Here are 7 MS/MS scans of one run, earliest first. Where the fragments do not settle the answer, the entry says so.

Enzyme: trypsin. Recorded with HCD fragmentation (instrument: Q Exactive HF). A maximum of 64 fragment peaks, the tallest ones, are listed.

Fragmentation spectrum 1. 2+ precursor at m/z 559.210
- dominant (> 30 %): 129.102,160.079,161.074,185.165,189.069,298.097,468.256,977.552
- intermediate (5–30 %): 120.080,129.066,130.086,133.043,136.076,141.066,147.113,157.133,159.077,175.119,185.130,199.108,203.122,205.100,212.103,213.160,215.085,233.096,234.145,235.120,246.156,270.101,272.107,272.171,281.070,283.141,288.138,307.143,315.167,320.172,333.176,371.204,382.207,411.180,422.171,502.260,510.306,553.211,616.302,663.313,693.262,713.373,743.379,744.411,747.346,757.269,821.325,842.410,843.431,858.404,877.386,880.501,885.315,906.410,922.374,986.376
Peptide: MTGAGM[Oxidation]MDC[Carbamidomethyl]K
ID confidence: 80%
Next best: MTGAGMM[Oxidation]DC[Carbamidomethyl]K (confidence 5%)
Annotation for the leading candidate: 129.10: y1-H2O, 205.10: a2, 307.14: y2, 147.11: y1, 821.33: y8-CH4SO, 133.04: imm(C(cam)), 130.09: y1-NH3, 233.10: b2, 272.11: b3-H2O, 922.37: y9-CH4SO, 553.21: y4, 422.17: y3, 757.27: y6, 986.38: y9, 215.09: b2-H2O

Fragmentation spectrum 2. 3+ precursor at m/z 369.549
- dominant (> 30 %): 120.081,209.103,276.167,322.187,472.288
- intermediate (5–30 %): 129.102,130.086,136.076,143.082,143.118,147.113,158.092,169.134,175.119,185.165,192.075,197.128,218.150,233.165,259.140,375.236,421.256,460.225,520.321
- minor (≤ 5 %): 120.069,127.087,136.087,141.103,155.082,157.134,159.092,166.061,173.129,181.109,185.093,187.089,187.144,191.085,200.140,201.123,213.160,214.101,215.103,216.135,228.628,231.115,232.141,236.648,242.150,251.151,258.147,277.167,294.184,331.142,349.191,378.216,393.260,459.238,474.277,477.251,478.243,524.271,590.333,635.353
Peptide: AHIVVDPVTR
ID confidence: 99%
Mods: none | Calculated mass: 1105.6244 Da
Annotation: 209.10: b2, 322.19: b3, 472.29: y4, 276.17: y2, 175.12: y1, 375.24: y3, 421.26: b4, 259.14: y2-NH3, 158.09: y1-NH3, 520.32: b5, 236.65: y4^2+, 393.26: a4, 181.11: a2, 635.35: b6

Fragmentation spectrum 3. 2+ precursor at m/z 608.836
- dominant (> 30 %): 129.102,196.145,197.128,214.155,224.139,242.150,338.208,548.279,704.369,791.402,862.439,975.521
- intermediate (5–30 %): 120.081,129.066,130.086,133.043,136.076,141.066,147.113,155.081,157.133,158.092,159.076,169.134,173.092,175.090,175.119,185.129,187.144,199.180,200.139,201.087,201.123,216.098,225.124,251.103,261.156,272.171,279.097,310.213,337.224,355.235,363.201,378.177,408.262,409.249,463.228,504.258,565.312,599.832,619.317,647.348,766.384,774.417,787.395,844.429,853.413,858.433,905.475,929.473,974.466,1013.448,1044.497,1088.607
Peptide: QLLASGVGQTSR
ID confidence: 99%
Mods: none | Calculated mass: 1215.6571 Da
Annotation: 975.52: y10, 862.44: y9, 791.40: y8, 214.16: a2, 704.37: y7, 242.15: b2, 548.28: y5, 224.14: b2-H2O, 338.21: b3-NH3, 175.12: y1, 355.24: b3, 337.22: b3-H2O, 647.35: y6, 157.13: internal LA-CO, 216.10: internal ASG, 185.13: internal LA, 409.25: b4-NH3, 1088.61: y11, 225.12: b2-NH3, 159.08: internal AS, 158.09: y1-NH3, 363.20: y3, 141.07: internal AS-H2O, 599.83: parent-H2O^2+, 408.26: b4-H2O, 844.43: y9-H2O

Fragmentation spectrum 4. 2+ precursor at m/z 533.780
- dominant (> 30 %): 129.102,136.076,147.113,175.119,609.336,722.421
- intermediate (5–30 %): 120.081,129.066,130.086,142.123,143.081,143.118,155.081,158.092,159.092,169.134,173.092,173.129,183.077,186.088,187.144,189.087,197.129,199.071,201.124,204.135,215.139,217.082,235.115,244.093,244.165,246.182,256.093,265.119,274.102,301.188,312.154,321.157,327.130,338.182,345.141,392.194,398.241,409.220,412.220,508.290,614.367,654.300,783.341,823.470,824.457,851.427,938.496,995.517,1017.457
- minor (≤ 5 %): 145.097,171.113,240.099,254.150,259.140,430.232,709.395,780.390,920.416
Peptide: AGDTITVAYR
ID confidence: 99%
Mods: none | Calculated mass: 1065.5455 Da
Annotation: 609.34: y5, 136.08: imm(Y), 175.12: y1, 722.42: y6, 187.14: internal TI-CO, 129.07: b2, 508.29: y4, 244.09: b3, 327.13: b4-H2O, 409.22: y3, 345.14: b4, 823.47: y7, 197.13: internal TI-H2O, 215.14: internal TI, 217.08: internal DT, 274.10: internal GDT, 158.09: y1-NH3, 201.12: internal TV, 321.16: y2-NH3, 938.50: y8, 143.12: internal VA-CO, 995.52: y9, 256.09: internal GDT-H2O, 199.07: internal DT-H2O, 392.19: y3-NH3, 189.09: internal DT-CO, 173.13: internal TV-CO, 338.18: y2, 171.11: internal VA

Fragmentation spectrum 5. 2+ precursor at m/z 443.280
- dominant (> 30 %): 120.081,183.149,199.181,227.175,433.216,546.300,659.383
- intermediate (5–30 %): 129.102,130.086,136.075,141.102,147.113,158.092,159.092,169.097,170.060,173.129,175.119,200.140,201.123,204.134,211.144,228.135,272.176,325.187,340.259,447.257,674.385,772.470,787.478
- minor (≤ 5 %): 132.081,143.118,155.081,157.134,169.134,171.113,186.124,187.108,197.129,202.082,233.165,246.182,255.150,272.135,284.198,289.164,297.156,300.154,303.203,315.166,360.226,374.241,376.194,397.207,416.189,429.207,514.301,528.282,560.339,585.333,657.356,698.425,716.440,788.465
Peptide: LLLLGSGGR
ID confidence: 75%
Next best: ILLLGSGGR (confidence 20%)
Annotation for the leading candidate: 199.18: a2, 227.18: b2, 433.22: y5, 659.38: y7, 546.30: y6, 175.12: y1, 340.26: b3, 772.47: y8, 158.09: y1-NH3, 202.08: internal GSG, 376.19: y4, 416.19: y5-NH3, 143.12: internal LG-CO, 171.11: internal LG, 272.14: y3-NH3, 315.17: internal LGSG, 284.20: internal LLG, 289.16: y3

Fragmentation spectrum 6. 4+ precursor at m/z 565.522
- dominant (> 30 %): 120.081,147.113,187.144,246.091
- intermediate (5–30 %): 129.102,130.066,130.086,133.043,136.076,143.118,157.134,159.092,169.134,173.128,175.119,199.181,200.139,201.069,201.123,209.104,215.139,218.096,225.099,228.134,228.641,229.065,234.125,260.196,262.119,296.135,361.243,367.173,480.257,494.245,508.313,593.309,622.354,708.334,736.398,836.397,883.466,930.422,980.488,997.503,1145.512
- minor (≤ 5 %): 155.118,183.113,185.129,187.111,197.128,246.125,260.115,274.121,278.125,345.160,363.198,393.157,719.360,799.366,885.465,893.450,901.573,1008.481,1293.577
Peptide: TLASHALC[Carbamidomethyl]IFGDHQDVMSTR
ID confidence: 90%
Mods: carbamidomethylation on C8 | Calculated mass: 2258.0572 Da
Annotation: 187.14: a2, 120.08: imm(F), 296.14: internal ASH, 215.14: b2, 175.12: y1, 836.40: y7, 708.33: y6, 133.04: imm(C(cam)), 593.31: y5, 367.17: internal ASHA, 1145.51: y10, 494.25: y4, 345.16: internal ALC[Carbamidomethyl], 197.13: b2-H2O, 363.20: y3, 278.13: internal ASH-H2O
Looks chimeric with: MNFNNFTIK (2+, m/z 564.78): 147.11: y1, 246.09: b2, 260.20: y2, 361.24: y3, 393.16: b3, 508.31: y4, 622.35: y5, 736.40: y6, 883.47: y7

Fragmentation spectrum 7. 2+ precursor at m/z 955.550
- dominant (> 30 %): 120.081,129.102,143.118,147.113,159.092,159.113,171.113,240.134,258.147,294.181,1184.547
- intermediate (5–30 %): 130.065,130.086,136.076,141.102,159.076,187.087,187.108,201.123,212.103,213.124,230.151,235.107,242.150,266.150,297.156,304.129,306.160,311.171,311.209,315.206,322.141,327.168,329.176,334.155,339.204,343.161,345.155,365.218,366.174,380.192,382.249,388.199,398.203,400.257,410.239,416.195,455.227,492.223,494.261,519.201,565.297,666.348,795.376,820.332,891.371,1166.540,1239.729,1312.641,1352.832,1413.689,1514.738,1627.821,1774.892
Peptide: SKNEVIADIIALLQSPAK
ID confidence: 60%
Annotation: 129.10: y1-H2O, 147.11: y1, 130.09: y1-NH3, 1239.73: y12, 201.12: y2-NH3, 315.21: y3, 1352.83: y13
Looks chimeric with: GLSVASAWFSSFLTTKPYEETAEAFK (3+, m/z 956.47): 171.11: b2, 258.15: b3, 294.18: y2, 365.22: y3, 494.26: y4, 565.30: y5, 666.35: y6, 1184.55: y10, 1312.64: y11, 1413.69: y12, 1514.74: y13, 1627.82: y14, 1774.89: y15